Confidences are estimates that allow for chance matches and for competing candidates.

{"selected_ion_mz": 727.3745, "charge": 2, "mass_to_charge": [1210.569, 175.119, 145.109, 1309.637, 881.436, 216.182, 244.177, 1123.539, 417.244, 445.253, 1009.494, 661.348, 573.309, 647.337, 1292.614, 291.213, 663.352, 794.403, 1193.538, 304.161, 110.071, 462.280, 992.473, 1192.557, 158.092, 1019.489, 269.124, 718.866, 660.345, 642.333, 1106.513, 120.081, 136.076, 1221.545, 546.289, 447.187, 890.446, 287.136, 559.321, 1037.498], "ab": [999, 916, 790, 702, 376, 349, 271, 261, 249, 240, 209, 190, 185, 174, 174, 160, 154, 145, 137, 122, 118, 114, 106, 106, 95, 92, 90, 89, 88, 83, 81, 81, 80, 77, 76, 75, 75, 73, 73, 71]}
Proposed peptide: (+144.10)-VSNQSFTEIER
Posterior probability: 99%
Other contenders: none close
Chemical formula: C59[13C]3H100N17[15N]O22 | Theoretical neutral mass: 1452.7331 Da | Share of listed intensity explained: 77% | Species: Mus musculus | Order taken from the database: none
Peak assignments: imm F = 120.081, whole tag = 145.109, y1-NH3 = 158.092, y1 = 175.119, a1 = 216.182, b1 = 244.177, y2-NH3 = 287.136, y2 = 304.161, y3 = 417.244, b3 = 445.253, y4 = 546.289, b4 = 573.309, b5-H2O = 642.333, y5 = 647.337, b5 = 660.345, precursor-NH3 2+ = 718.866, y6 = 794.403, y7 = 881.436, b7-H2O = 890.446, y8-NH3 = 992.473, y8 = 1009.494, b8-H2O = 1019.489, b8 = 1037.498, y9-NH3 = 1106.513, y9 = 1123.539, y10-H2O = 1192.557, y10-NH3 = 1193.538, y10 = 1210.569

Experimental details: organism=Mus musculus. Digestion was done with trypsin. Instrument | Q Exactive.